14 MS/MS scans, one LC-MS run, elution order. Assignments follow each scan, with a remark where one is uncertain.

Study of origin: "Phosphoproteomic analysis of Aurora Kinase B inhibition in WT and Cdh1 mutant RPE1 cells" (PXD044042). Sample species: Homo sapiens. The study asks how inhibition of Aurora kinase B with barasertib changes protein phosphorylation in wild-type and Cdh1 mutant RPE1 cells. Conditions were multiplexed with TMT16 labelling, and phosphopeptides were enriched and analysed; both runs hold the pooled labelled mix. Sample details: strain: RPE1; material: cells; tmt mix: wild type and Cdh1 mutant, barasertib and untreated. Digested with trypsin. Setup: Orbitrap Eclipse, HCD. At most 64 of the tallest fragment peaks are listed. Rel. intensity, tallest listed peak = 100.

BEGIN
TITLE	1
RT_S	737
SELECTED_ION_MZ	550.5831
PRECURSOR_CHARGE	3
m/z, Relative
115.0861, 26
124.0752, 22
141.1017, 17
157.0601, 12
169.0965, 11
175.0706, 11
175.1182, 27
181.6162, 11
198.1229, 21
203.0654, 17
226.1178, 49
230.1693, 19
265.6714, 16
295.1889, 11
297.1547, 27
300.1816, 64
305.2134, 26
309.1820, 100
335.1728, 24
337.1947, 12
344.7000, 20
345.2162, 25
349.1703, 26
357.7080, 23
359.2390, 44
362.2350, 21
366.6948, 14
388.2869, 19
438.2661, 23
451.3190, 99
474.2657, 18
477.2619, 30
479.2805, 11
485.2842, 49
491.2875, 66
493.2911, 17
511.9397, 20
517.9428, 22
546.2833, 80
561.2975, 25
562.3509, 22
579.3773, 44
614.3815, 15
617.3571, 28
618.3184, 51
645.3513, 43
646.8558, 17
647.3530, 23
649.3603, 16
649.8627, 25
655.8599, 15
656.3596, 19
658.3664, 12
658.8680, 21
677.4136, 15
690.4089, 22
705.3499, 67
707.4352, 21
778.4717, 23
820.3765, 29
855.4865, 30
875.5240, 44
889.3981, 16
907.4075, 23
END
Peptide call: (+304.21)-GDS(+79.97)VSDSGSDALR
Probability correct: 0.99
Mods: a TMTpro tag on the N-terminus and phosphorylation on S3
Molecular formula: C56[13C]7H106N17[15N]2O30P
Organism: Homo sapiens
Order not shown by the fragments: S3-V4, A11-L12
Peak labels: y1+ 175.12, y3+ 359.24, y4+ 474.27, y5+ 561.30, y6+ 618.32, y7+ 705.35, y8+ 820.38, y9+ 907.41, b1+ 362.24, b2+ 477.26, y9-H2O+ 889.40, b3-H3PO4+ 546.28, b4-H3PO4+ 645.35, tag ion 305.21

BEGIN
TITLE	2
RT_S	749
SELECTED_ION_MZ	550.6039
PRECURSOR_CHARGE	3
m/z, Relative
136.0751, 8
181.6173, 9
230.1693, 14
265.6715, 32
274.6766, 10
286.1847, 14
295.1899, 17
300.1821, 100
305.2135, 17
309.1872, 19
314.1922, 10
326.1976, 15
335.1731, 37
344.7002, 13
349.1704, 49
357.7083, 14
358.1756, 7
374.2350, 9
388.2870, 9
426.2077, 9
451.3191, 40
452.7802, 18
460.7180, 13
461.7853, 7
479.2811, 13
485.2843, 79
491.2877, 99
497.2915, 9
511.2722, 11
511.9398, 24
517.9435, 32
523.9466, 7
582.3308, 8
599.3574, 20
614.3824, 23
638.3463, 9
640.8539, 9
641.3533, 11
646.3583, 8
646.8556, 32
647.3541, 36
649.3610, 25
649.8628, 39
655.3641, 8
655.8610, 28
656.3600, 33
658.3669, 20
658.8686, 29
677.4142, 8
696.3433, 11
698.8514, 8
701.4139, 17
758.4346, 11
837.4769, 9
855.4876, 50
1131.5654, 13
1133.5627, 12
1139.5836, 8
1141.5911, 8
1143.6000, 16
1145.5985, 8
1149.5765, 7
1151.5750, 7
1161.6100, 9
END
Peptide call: (+304.21)-S(+79.97)RS(+79.97)PGSYK(+304.21)
Probability correct: 0.99
Mods: a TMTpro tag on the N-terminus, phosphorylation on S1, phosphorylation on S3 and a TMTpro tag on K8
Molecular formula: C53[13C]14H112N14[15N]4O25P2
Organism: Homo sapiens
Order not shown by the fragments: S1-S3
Peak labels: y1+ 451.32, y2+ 614.38, y3+ 701.41, y4+ 758.43, y5+ 855.49, y5-H2O+ 837.48, b2-H3PO4++ 265.67, b3-H3PO4++ 349.17, b5-H3PO4++ 426.21, precursor-H3PO4+++ 517.94, immonium Y 136.08, tag ion 305.21

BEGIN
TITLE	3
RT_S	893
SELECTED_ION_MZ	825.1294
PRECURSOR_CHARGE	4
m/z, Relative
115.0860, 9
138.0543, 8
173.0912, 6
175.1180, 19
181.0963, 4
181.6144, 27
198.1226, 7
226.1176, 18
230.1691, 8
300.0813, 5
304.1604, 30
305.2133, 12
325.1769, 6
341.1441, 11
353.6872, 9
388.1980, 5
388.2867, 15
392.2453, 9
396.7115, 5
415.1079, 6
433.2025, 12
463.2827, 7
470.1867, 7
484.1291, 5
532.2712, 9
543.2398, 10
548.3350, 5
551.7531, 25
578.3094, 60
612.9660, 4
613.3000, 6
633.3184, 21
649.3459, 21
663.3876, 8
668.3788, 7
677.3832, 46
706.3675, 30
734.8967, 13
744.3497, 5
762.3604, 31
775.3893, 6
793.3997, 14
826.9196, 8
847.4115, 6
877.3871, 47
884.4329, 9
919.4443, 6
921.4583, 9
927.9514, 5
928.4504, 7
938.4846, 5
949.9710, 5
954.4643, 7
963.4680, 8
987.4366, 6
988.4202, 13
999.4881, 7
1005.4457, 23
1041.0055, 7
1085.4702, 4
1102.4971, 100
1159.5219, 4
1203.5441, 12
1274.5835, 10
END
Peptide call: (+304.21)-SADAGSQK(+304.21)DS(+79.97)DDSAATPQDETVEER
Probability correct: 0.95
Mods: a TMTpro tag on the N-terminus, a TMTpro tag on K8 and phosphorylation on S10
Molecular formula: C117[13C]14H212N33[15N]4O59P
Organism: Homo sapiens
Order not shown by the fragments: S10-A14
Peak labels: y1+ 175.12, y2+ 304.16, y3+ 433.20, y4+ 532.27, y5+ 633.32, y6+ 762.36, y7+ 877.39, y8+ 1005.45, y9+ 1102.50, y9++ 551.75, y10+ 1203.54, y11+ 1274.58, b1+ 392.25, b2+ 463.28, b3+ 578.31, b4+ 649.35, b5+ 706.37, b6+ 793.40, b7+ 921.46, b8++ 677.38, b9++ 734.90, y6-H2O+ 744.35, y8-H2O+ 987.44, y8-NH3+ 988.42, y9-NH3+ 1085.47, y9-NH3++ 543.24, b6-H2O+ 775.39, b8-H2O++ 668.38, b11-H3PO4++ 826.92, b12-H3PO4++ 884.43, b13-H3PO4++ 927.95, b14-H3PO4++ 963.47, internal AT 173.09, internal PQ-CO 198.12, internal PQ 226.12, internal PQD 341.14, internal PQDE 470.19, internal K(+304.21)D 548.34, tag ion 305.21, b13-H3PO4++ M+1 928.45

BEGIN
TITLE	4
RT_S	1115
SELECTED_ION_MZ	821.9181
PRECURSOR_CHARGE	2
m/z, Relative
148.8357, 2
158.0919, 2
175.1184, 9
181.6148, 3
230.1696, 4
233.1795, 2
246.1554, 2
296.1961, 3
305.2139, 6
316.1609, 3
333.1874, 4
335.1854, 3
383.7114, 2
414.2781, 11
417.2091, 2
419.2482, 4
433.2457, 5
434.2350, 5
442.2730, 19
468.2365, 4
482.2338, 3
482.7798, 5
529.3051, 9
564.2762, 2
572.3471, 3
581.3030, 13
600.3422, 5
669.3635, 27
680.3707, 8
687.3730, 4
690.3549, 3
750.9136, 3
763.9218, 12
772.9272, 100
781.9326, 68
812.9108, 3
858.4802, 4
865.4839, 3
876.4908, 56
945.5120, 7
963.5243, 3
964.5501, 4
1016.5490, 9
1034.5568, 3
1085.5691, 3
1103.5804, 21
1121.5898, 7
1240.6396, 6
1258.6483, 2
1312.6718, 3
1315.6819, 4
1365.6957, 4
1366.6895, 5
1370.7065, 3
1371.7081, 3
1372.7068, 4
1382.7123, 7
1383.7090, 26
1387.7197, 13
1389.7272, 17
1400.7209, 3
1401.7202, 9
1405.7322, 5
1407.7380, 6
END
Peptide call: (+304.21)-HSAS(+79.97)PVVFTSAR
Probability correct: 0.99
Mods: a TMTpro tag on the N-terminus and phosphorylation on S4
Molecular formula: C63[13C]7H113N18[15N]2O23P
Organism: Homo sapiens
Order not shown by the fragments: P5-V6
Peak labels: y1+ 175.12, y2+ 246.16, y3+ 333.19, y4+ 434.24, y5+ 581.30, y6+ 680.37, y8+ 876.49, b1+ 442.27, b2+ 529.31, b3+ 600.34, b6++ 482.23, y1-NH3+ 158.09, y3-NH3+ 316.16, y4-NH3+ 417.21, y5-NH3+ 564.28, y8-H2O+ 858.48, y9-H3PO4+ 945.51, y10-H3PO4+ 1016.55, y11-H3PO4+ 1103.58, b4-H3PO4+ 669.36, b6-H3PO4+ 865.48, b6-H3PO4++ 433.25, b7-H3PO4+ 964.55, b7-H3PO4++ 482.78, a1+ 414.28, a3+ 572.35, precursor-H3PO4++ 772.93, precursor-H2O++ 812.91, internal PVV 296.20, tag ion 305.21

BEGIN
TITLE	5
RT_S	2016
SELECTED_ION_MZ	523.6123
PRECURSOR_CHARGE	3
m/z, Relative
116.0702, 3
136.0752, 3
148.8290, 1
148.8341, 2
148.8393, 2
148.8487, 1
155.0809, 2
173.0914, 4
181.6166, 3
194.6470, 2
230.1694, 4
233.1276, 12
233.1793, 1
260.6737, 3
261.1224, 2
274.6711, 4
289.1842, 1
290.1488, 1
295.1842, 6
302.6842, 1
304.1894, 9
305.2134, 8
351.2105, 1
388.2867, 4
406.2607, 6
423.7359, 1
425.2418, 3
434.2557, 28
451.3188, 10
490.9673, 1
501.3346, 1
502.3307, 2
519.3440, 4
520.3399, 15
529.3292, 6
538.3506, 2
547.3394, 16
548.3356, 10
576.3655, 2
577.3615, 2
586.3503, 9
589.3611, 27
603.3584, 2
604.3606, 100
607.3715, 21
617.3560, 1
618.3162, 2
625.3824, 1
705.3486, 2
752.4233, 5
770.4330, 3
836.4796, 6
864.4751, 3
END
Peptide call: (+304.21)-ELGPYSS(+79.97)K(+304.21)
Probability correct: 0.98
Mods: a TMTpro tag on the N-terminus, phosphorylation on S7 and a TMTpro tag on K8
Molecular formula: C55[13C]14H112N11[15N]4O23P
Organism: Homo sapiens
Order not shown by the fragments: P4-Y5
Peak labels: y1+ 451.32, y2+ 618.32, y3+ 705.35, b1+ 434.26, b2+ 547.34, b3+ 604.36, b5+ 864.48, y2-H3PO4+ 520.34, y2-H3PO4++ 260.67, y3-H3PO4+ 607.37, y3-H3PO4++ 304.19, y4-H3PO4+ 770.43, b2-H2O+ 529.33, b3-H2O+ 586.35, a1+ 406.26, a2+ 519.34, a3+ 576.37, a5+ 836.48, internal GP 155.08, internal PY-CO 233.13, internal PY 261.12, immonium Y 136.08, tag ion 305.21

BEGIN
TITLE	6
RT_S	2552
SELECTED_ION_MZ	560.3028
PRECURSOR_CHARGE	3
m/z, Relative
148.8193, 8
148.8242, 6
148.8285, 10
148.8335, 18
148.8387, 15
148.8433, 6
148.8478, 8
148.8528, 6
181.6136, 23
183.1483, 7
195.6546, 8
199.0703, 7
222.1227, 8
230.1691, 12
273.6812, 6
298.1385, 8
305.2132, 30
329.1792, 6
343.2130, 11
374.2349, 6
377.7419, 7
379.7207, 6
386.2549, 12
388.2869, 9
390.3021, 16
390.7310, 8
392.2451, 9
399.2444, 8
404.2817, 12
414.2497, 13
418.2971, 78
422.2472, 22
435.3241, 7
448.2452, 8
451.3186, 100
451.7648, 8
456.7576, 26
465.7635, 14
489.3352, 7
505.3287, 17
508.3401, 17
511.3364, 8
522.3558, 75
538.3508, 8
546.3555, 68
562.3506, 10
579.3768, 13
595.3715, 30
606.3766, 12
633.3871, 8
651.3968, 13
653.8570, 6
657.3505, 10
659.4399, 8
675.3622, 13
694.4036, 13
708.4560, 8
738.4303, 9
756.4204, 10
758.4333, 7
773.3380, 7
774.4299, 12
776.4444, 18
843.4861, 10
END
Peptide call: (+304.21)-IQLS(+79.97)DSEAK(+304.21)
Probability correct: 0.98
Mods: a TMTpro tag on the N-terminus, phosphorylation on S4 and a TMTpro tag on K9
Molecular formula: C57[13C]14H122N13[15N]4O26P
Organism: Homo sapiens
Order not shown by the fragments: S4-D5
Peak labels: y1+ 451.32, y2+ 522.36, y3+ 651.40, y4+ 738.43, b1+ 418.30, b2+ 546.36, b3+ 659.44, y2-NH3+ 505.33, y3-H2O+ 633.39, b5-H3PO4+ 843.49, a1+ 390.30, tag ion 305.21

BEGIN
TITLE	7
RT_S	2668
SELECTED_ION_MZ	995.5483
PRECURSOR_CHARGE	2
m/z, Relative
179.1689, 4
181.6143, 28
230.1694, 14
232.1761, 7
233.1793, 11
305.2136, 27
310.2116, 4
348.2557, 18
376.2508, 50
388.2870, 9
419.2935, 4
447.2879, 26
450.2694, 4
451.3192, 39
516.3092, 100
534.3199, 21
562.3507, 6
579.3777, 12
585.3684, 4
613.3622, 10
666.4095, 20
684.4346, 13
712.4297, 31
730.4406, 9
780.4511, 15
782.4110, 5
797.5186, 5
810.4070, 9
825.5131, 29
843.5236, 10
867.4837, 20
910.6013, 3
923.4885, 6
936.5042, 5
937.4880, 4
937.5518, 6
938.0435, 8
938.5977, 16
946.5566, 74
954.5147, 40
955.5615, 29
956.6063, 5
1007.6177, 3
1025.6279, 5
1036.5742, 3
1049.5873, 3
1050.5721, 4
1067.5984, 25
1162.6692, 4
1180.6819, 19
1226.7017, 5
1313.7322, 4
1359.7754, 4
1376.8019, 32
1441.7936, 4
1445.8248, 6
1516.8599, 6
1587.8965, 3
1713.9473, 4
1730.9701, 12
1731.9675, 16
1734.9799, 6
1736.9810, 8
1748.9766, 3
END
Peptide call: (+304.21)-AAS(+79.97)PVLLSSNSQK(+304.21)
Probability correct: 0.99
Mods: a TMTpro tag on the N-terminus, phosphorylation on S3 and a TMTpro tag on K13
Molecular formula: C71[13C]14H147N18[15N]4O29P
Organism: Homo sapiens
Order not shown by the fragments: P4-V5
Peak labels: y1+ 451.32, y2+ 579.38, y3+ 666.41, y4+ 780.45, y5+ 867.48, y6+ 954.51, y7+ 1067.60, y8+ 1180.68, y10+ 1376.80, b1+ 376.25, b2+ 447.29, b5+ 810.41, b6+ 923.49, b7+ 1036.57, y2-NH3+ 562.35, y6-H2O+ 936.50, y6-NH3+ 937.49, y7-H2O+ 1049.59, y7-NH3+ 1050.57, y8-H2O+ 1162.67, y10-NH3+ 1359.78, y11-H3PO4+ 1445.82, y12-H3PO4+ 1516.86, b3-H3PO4+ 516.31, b4-H3PO4+ 613.36, b5-H3PO4+ 712.43, b6-H3PO4+ 825.51, b7-H3PO4+ 938.60, b8-H3PO4+ 1025.63, b10-H3PO4+ 1226.70, b11-H3PO4+ 1313.73, b12-H3PO4+ 1441.79, a1+ 348.26, a2+ 419.29, a5+ 782.41, precursor-H3PO4++ 946.56, internal PVL 310.21, tag ion 305.21

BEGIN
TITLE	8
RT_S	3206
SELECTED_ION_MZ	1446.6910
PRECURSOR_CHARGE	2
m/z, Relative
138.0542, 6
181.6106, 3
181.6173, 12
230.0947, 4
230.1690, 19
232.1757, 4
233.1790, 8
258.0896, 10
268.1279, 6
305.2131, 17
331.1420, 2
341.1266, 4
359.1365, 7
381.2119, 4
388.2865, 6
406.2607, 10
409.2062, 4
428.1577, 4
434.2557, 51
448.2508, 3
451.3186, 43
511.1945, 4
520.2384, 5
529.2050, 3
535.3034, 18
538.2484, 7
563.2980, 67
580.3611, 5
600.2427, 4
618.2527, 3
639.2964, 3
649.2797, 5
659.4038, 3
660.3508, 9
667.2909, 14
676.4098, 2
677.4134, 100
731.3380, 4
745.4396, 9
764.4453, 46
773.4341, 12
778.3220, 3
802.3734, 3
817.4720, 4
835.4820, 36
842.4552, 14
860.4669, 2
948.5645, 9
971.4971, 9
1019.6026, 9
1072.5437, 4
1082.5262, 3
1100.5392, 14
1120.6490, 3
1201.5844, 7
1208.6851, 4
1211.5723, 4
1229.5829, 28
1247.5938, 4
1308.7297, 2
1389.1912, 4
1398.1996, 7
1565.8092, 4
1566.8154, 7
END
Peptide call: (+304.21)-EEPLS(+79.97)EEEPC(+57.02)TSTAIASPEK(+304.21)
Probability correct: 0.95
Mods: a TMTpro tag on the N-terminus, phosphorylation on S5, carbamidomethylation on C10 and a TMTpro tag on K20
Molecular formula: C107[13C]14H197N24[15N]4O48PS
Organism: Homo sapiens
Order not shown by the fragments: S5-E8, P9-C10, T11-S12
Peak labels: y1+ 451.32, y2+ 580.36, y3+ 677.41, y4+ 764.45, y5+ 835.48, y6+ 948.56, y7+ 1019.60, y8+ 1120.65, y10+ 1308.73, y12+ 1565.81, b1+ 434.26, b2+ 563.30, b3+ 660.35, b4+ 773.43, y3-H2O+ 659.40, y5-H2O+ 817.47, b5-H3PO4+ 842.46, b6-H3PO4+ 971.50, b7-H3PO4+ 1100.54, b8-H3PO4+ 1229.58, a1+ 406.26, a2+ 535.30, a4+ 745.44, internal PC(+57.02)-CO 230.09, internal PC(+57.02) 258.09, internal PC(+57.02)T-H2O 341.13, internal PC(+57.02)T 359.14, internal PC(+57.02)TSTA 618.25, tag ion 305.21, y12+ M+1 1566.82

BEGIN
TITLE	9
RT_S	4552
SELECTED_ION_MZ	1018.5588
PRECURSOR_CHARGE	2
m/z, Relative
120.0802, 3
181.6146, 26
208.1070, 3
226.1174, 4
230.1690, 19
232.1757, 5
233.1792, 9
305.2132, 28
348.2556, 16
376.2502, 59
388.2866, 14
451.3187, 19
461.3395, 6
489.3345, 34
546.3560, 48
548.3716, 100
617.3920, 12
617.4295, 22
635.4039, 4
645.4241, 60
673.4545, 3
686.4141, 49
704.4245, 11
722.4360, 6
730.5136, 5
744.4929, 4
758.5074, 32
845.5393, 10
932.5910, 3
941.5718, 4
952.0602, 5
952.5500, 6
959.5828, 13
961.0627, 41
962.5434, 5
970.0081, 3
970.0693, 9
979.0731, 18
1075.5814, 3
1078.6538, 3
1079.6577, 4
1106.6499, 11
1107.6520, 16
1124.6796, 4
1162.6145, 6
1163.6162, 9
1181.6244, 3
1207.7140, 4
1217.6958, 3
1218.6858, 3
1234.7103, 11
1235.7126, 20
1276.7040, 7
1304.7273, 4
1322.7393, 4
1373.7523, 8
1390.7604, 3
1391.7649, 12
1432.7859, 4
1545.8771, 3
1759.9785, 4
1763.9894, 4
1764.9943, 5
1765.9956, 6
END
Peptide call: (+304.21)-ALGVISNFQSS(+79.97)PK(+304.21)
Probability correct: 0.65
Other candidates: (+304.21)-ALGVISNFQS(+79.97)SPK(+304.21) - 0.35
The fragments leave the site open.
Organism: Homo sapiens
Peak labels (top candidate): y1+ 451.32, y2+ 548.37, b1+ 376.25, b2+ 489.33, b3+ 546.36, b4+ 645.42, b5+ 758.51, b6+ 845.54, b7+ 959.58, b8+ 1106.65, b9+ 1234.71, y3-H3PO4+ 617.39, y4-H3PO4+ 704.42, b7-H2O+ 941.57, b11-H3PO4+ 1390.76, a1+ 348.26, a2+ 461.34, a4+ 617.43, a5+ 730.51, a8+ 1078.65, immonium F 120.08, tag ion 305.21, a8+ M+1 1079.66

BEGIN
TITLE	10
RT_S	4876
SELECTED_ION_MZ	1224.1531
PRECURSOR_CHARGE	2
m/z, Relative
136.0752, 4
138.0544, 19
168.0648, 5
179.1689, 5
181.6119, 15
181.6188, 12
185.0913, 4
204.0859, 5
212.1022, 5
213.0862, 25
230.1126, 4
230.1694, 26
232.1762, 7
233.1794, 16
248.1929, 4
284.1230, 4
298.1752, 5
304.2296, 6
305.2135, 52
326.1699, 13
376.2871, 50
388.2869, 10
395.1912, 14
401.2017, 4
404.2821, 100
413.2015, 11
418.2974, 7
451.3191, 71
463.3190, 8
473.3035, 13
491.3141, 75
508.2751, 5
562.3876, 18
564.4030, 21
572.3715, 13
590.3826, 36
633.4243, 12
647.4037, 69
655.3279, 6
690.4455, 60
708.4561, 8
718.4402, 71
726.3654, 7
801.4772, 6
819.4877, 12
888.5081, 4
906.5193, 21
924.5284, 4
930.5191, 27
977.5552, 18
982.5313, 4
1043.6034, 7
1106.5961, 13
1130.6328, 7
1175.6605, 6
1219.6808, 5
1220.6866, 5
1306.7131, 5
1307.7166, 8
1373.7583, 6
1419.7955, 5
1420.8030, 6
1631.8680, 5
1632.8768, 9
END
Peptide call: (+304.21)-VSVGAPDLSLEASEGS(+79.97)IK(+304.21)
Probability correct: 0.95
Mods: a TMTpro tag on the N-terminus, phosphorylation on S16 and a TMTpro tag on K18
Molecular formula: C91[13C]14H178N21[15N]4O38P
Organism: Homo sapiens
Order not shown by the fragments: P6-D7, L10-S16
Peak labels: y1+ 451.32, y2+ 564.40, b1+ 404.28, b2+ 491.31, b3+ 590.38, b4+ 647.40, b5+ 718.44, b7+ 930.52, b8+ 1043.60, b9+ 1130.63, y3-H3PO4+ 633.42, y4-H3PO4+ 690.45, y5-H3PO4+ 819.49, y6-H3PO4+ 906.52, y7-H3PO4+ 977.56, y8-H3PO4+ 1106.60, y9-H3PO4+ 1219.68, y10-H3PO4+ 1306.71, y11-H3PO4+ 1419.80, y13-H3PO4+ 1631.87, b2-H2O+ 473.30, b3-H2O+ 572.37, a1+ 376.29, a2+ 463.32, a3+ 562.39, internal PD-CO 185.09, internal PD 213.09, internal APD 284.12, internal PDL 326.17, internal SLEA 401.20, internal PDLS 413.20, internal PDLSLE 655.33, tag ion 305.21, y9-H3PO4+ M+1 1220.69, y10-H3PO4+ M+1 1307.72, y11-H3PO4+ M+1 1420.80, y13-H3PO4+ M+1 1632.88

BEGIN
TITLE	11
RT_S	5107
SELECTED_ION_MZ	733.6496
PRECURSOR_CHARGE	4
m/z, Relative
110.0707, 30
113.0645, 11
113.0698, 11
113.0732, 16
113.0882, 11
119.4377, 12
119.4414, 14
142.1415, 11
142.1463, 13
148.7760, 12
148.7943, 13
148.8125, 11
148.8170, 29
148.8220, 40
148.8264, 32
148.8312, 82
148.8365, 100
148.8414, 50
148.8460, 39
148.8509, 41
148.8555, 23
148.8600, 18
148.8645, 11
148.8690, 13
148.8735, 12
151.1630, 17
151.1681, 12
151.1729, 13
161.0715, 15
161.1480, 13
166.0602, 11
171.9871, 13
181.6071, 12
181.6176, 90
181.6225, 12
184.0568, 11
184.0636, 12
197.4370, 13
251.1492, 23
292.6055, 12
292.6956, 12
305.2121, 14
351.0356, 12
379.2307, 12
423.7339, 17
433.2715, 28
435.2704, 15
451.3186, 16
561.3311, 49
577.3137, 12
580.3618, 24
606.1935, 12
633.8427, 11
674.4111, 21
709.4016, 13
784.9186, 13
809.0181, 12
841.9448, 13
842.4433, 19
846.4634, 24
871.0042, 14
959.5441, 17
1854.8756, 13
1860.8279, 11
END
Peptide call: (+304.21)-QQLTEDGDSFLHLAIIHEEK(+304.21)
Probability correct: 0.90
Mods: a TMTpro tag on the N-terminus and a TMTpro tag on K20
Molecular formula: C118[13C]14H209N29[15N]4O41
Organism: Homo sapiens
Order not shown by the fragments: T4-D8, S9-I15
Peak labels: y1+ 451.32, y2+ 580.36, y3+ 709.40, y4+ 846.46, y4++ 423.73, y5+ 959.54, y12++ 871.00, b1+ 433.27, b2+ 561.33, b3+ 674.41, immonium H 110.07, tag ion 305.21

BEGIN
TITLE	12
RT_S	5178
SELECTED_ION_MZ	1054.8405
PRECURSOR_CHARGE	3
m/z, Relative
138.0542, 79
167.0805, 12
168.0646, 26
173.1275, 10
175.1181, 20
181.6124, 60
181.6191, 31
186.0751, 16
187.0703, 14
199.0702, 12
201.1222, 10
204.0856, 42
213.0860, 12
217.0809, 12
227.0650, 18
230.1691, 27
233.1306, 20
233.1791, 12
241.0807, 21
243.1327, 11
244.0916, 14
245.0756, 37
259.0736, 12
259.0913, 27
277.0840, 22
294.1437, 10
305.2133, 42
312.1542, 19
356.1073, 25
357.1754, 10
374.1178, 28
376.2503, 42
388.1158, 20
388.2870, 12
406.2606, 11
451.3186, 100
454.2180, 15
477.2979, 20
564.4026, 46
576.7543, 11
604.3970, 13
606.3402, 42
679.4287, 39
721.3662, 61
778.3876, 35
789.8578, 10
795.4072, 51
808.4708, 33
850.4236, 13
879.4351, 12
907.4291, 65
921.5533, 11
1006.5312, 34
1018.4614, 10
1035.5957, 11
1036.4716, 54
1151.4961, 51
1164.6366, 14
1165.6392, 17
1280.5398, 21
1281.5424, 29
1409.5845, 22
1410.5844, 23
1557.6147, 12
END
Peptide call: (+304.21)-ATEDGEEDEEM(+15.99)IESIENLEDLK(+304.21)
Probability correct: 0.99
Mods: a TMTpro tag on the N-terminus, oxidation on M11 and a TMTpro tag on K22
Molecular formula: C119[13C]14H214N26[15N]4O55S
Organism: Homo sapiens
Order not shown by the fragments: M11-I15
Peak labels: y1+ 451.32, y2+ 564.40, y3+ 679.43, y4+ 808.47, y5+ 921.55, y6+ 1035.60, y7+ 1164.64, b1+ 376.25, b2+ 477.30, b3+ 606.34, b4+ 721.37, b5+ 778.39, b6+ 907.43, b7+ 1036.47, b8+ 1151.50, b9+ 1280.54, b10+ 1409.58, b7-H2O+ 1018.46, a6+ 879.44, internal SI-CO 173.13, internal GE 187.07, internal ES-H2O 199.07, internal SI 201.12, internal ES 217.08, internal ED-H2O 227.07, internal EE-H2O 241.08, internal IE 243.13, internal EN 244.09, internal ED 245.08, internal EM(+15.99)-H2O 259.07, internal EE 259.09, internal EM(+15.99) 277.08, internal EED-H2O 356.11, internal IEN 357.18, internal EED 374.12, tag ion 305.21, y7+ M+1 1165.64, b9+ M+1 1281.54, b10+ M+1 1410.58

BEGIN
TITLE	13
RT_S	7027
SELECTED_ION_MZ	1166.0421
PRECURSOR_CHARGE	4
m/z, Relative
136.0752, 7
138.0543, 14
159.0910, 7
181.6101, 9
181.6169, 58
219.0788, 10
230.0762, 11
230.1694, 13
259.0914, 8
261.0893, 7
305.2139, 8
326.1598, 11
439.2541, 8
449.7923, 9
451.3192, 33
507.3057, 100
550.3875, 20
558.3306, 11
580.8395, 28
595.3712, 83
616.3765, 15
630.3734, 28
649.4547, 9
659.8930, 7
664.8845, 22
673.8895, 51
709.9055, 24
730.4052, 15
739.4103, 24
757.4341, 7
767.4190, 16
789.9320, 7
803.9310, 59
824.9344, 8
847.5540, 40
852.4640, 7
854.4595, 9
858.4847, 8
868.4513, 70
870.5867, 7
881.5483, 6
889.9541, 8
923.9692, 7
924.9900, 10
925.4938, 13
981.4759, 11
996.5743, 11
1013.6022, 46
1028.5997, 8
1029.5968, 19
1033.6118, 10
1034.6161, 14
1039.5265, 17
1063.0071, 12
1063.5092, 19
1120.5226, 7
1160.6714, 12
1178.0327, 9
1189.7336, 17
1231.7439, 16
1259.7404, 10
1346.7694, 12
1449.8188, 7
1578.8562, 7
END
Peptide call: (+304.21)-NRPLLDFVSMEELNDMDDYDS(+79.97)EDDNDWRPTVVK(+304.21)
Probability correct: 0.98
Mods: a TMTpro tag on the N-terminus, phosphorylation on S21 and a TMTpro tag on K33
Molecular formula: C185[13C]14H305N46[15N]4O72PS2
Organism: Homo sapiens
Order not shown by the fragments: N1-L5, N14-D15, M16-E22, N25-D26, W27-R28, P29-T30
Peak labels: y1+ 451.32, y2+ 550.39, y3+ 649.45, y5+ 847.55, y7+ 1189.73, y7++ 595.37, y9++ 709.91, y10++ 767.42, y11++ 824.93, b5++ 449.79, b6+ 1013.60, b6++ 507.31, b7+ 1160.67, b7++ 580.84, b8+ 1259.74, b8++ 630.37, b9+ 1346.77, b9++ 673.89, b10++ 739.41, b11++ 803.93, b12++ 868.45, b13++ 924.99, b15++ 1039.53, y13-H3PO4++ 923.97, y14-H3PO4++ 981.48, y15-H3PO4++ 1063.01, y16-H3PO4++ 1120.52, y17-H3PO4++ 1178.03, b2-NH3+ 558.33, b5-NH3+ 881.55, b6-NH3+ 996.57, b9-H2O++ 664.88, b10-H2O++ 730.41, a8+ 1231.74, internal SM 219.08, internal ND 230.08, internal EE 259.09, internal ME 261.09, internal PLLD 439.25, immonium Y 136.08, immonium W 159.09, tag ion 305.21, b13++ M+1 925.49, y15-H3PO4++ M+1 1063.51

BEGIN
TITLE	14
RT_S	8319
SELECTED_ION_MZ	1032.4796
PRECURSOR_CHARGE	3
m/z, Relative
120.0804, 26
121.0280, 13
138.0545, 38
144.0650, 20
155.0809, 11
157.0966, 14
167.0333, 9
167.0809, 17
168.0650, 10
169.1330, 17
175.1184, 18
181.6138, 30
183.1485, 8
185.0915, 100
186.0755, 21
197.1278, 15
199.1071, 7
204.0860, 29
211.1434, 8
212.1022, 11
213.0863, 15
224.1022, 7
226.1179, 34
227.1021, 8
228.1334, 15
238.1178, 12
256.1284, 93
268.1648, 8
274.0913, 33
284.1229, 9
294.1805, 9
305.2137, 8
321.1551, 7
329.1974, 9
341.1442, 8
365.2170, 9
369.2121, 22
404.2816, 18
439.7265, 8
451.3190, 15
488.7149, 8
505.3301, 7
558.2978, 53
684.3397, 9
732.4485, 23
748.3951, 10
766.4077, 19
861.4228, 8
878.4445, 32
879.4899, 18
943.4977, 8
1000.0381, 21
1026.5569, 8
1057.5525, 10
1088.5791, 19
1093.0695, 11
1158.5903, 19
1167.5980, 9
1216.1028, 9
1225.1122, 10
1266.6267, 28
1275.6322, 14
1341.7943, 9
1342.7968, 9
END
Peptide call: (+42.01)-AAAITDMADLEELSRLS(+79.97)PLPPGS(+79.97)PGSAAR
Probability correct: 0.60
Other candidates: (+42.01)-AAAIT(+79.97)DMADLEELSRLSPLPPGS(+79.97)PGSAAR - 0.15; (+42.01)-AAAITDMADLEELS(+79.97)RLSPLPPGS(+79.97)PGSAAR - 0.10
The fragments leave the site open.
Organism: Homo sapiens
Peak labels (top candidate): y1+ 175.12, y6+ 558.30, y10++ 488.71, b2+ 185.09, b3+ 256.13, b4+ 369.21, y8-H3PO4+ 684.34, y10-H3PO4+ 878.44, y10-H3PO4++ 439.73, y12-H3PO4+ 1088.58, b2-H2O+ 167.08, b3-H2O+ 238.12, a2+ 157.10, a3+ 228.13, internal LPPG 365.22